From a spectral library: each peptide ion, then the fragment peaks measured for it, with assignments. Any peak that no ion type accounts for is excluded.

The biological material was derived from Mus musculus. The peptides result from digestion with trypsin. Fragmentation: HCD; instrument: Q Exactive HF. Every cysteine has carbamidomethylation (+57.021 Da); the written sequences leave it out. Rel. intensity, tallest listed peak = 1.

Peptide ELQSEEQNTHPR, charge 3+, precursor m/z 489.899
<pre>
101.071 (0.449) "imm. Q"
102.055 (0.189) "a1"
110.072 (0.245) "imm. H"
175.119 (0.193) "y1"
189.087 (0.161) "int SE-CO"
198.087 (0.064) "int QS-H2O"
199.071 (0.083) "int SE-H2O"
215.139 (0.538) "a2"
216.098 (0.066) "int QS"
217.082 (0.177) "int SE"
225.124 (0.287) "b2-H2O"
240.098 (0.057) "int EQ-H2O"
242.149 (0.117) "int LQ"
243.134 (0.064) "b2"
258.108 (0.056) "int EQ"
272.172 (1.000) "y2"
346.124 (0.046) "int SEE"
353.182 (0.216) "b3-H2O"
367.688 (0.073) "y6-H2O++"
368.181 (0.078) "y6-NH3++"
376.692 (0.048) "y6++"
409.231 (0.234) "y3"
432.209 (0.190) "y7-H2O++"
441.214 (0.186) "y7++"
474.183 (0.047) "int QSEE"
496.732 (0.129) "y8-H2O++"
505.737 (0.051) "y8++"
510.279 (0.191) "y4"
540.245 (0.048) "y9-H2O++"
540.743 (0.069) "y9-NH3++"
549.253 (0.302) "y9++"
604.276 (0.238) "y10-H2O++"
604.772 (0.284) "y10-NH3++"
624.321 (0.281) "y5"
735.352 (0.057) "y6-NH3"
752.381 (0.189) "y6"
864.396 (0.056) "y7-NH3"
881.425 (0.145) "y7"
1010.470 (0.054) "y8"
</pre>
Confidence in the match: confident, 99%

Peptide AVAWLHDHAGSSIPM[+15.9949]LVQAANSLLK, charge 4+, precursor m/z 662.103
<pre>
101.071 (0.116) "imm. Q"
129.102 (0.175) "y1-H2O"
130.086 (0.096) "y1-NH3"
143.118 (0.374) "a2"
147.113 (0.214) "y1"
153.102 (0.107) "b2-H2O"
159.092 (0.114) "imm. W"
171.113 (0.234) "b2"
173.129 (0.307) "int SI-CO"
201.123 (0.202) "int SI"
228.135 (0.090) "int VQ"
242.150 (0.086) "b3"
245.095 (1.000) "int PM[+15.9949]"
260.197 (0.133) "y2"
358.180 (0.326) "int IPM[+15.9949]"
413.743 (0.150) "y8-H2O++"
460.313 (0.084) "y4"
573.277 (0.085) "b11++"
574.356 (0.101) "y5"
607.789 (0.491) "b12-H2O++"
616.794 (0.309) "b12++"
645.393 (0.263) "y6"
664.330 (0.723) "b13-H2O++"
673.336 (0.555) "b13++"
716.430 (0.411) "y7"
721.862 (0.099) "b14++"
795.380 (0.474) "b15++"
826.479 (0.114) "y8-H2O"
827.465 (0.371) "y8-NH3"
844.489 (0.730) "y8"
943.557 (0.136) "y9"
1327.656 (0.128) "b13-H2O"
1345.667 (0.161) "b13"
</pre>
Confidence in the match: confident, 99%

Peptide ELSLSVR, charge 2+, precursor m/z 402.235
<pre>
102.055 (0.144) "a1"
158.093 (0.089) "y1-NH3"
175.119 (0.684) "y1"
215.139 (0.567) "a2"
225.124 (0.138) "b2-H2O"
243.135 (0.065) "b2"
274.188 (0.128) "y2"
312.155 (0.104) "b3-H2O"
361.220 (1.000) "y3"
474.301 (0.294) "y4"
561.339 (0.927) "y5"
</pre>
Confidence in the match: confident, 98%

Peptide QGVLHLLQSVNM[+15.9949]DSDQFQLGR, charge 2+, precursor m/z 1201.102
<pre>
110.072 (0.191) "imm. H"
175.119 (0.162) "y1"
223.155 (0.055) "int LH-CO"
232.141 (0.215) "y2"
251.150 (0.132) "int LH"
285.156 (0.152) "b3"
345.225 (0.156) "y3"
364.234 (0.085) "int LHL"
473.283 (0.107) "y4"
507.304 (0.051) "a5"
517.288 (0.079) "b5-H2O"
518.272 (0.537) "b5-NH3"
535.299 (0.198) "b5"
620.348 (0.053) "y5"
620.389 (0.076) "a6"
630.374 (0.058) "b6-H2O"
631.356 (0.407) "b6-NH3"
648.383 (0.279) "b6"
743.457 (0.053) "b7-H2O"
744.441 (0.249) "b7-NH3"
748.410 (0.396) "y6"
761.467 (0.186) "b7"
863.439 (0.046) "y7"
872.500 (0.211) "b8-NH3"
889.526 (0.106) "b8"
950.469 (0.307) "y8"
959.536 (0.049) "b9-NH3"
970.485 (0.077) "y17-CH4SO++"
1002.484 (0.143) "y17++"
1058.609 (0.048) "b10-NH3"
1059.026 (0.045) "y18++"
1065.495 (0.073) "y9"
1148.533 (0.053) "y10-CH4SO"
1169.103 (0.118) "precursor-CH4SO++"
1192.095 (0.235) "precursor-H2O++"
1192.591 (1.000) "precursor-NH3++"
1262.575 (0.112) "y11-CH4SO"
1326.575 (0.116) "y11"
1361.643 (0.054) "y12-CH4SO"
1425.647 (0.046) "y12"
1448.679 (0.139) "y13-CH4SO"
1512.677 (0.134) "y13"
1576.740 (0.080) "y14-CH4SO"
1623.710 (0.052) "y14-NH3"
1640.736 (0.083) "y14"
1689.822 (0.110) "y15-CH4SO"
1753.821 (0.129) "y15"
1802.908 (0.067) "y16-CH4SO"
1866.904 (0.061) "y16"
</pre>
Confidence in the match: confident, 99%